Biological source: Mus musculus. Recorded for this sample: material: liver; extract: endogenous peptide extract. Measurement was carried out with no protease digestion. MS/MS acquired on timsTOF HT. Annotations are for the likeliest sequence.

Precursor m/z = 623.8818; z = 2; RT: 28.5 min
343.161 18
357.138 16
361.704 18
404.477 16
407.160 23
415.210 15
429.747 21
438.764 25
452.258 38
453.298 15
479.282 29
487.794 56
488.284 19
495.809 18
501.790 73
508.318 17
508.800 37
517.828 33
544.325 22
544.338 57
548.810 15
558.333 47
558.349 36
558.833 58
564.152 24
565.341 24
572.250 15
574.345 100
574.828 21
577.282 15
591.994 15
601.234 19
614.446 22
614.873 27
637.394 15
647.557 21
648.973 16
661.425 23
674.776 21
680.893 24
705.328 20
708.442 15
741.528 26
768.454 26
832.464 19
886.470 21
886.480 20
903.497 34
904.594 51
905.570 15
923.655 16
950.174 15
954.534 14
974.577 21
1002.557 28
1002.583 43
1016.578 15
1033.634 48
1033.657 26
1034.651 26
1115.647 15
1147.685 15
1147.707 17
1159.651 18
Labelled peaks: y9²⁺ = 574.345, b8²⁺ = 501.790, b9²⁺ isotope = 558.833, y7 = 904.594, y8 = 1033.634, b9²⁺ = 558.333, b8 = 1002.583, b7²⁺ = 452.258, b7 = 903.497, parent-H2O²⁺ = 614.873, y6 = 741.528, y9-H2O²⁺ = 565.341, a8 = 974.577, b7-NH3 = 886.480, b3 = 343.161, y8-H2O²⁺ = 508.318, y9 = 1147.685, b9 = 1115.647
Assignment: VNEYKRIVLL
Confidence: very high
Monoisotopic mass: 1245.7445 Da; Mass error: +3.6 ppm; Intensity explained: 40%; Precursor neutral mass: 1245.749 Da; Order not fixed by the main ion series: K5-I7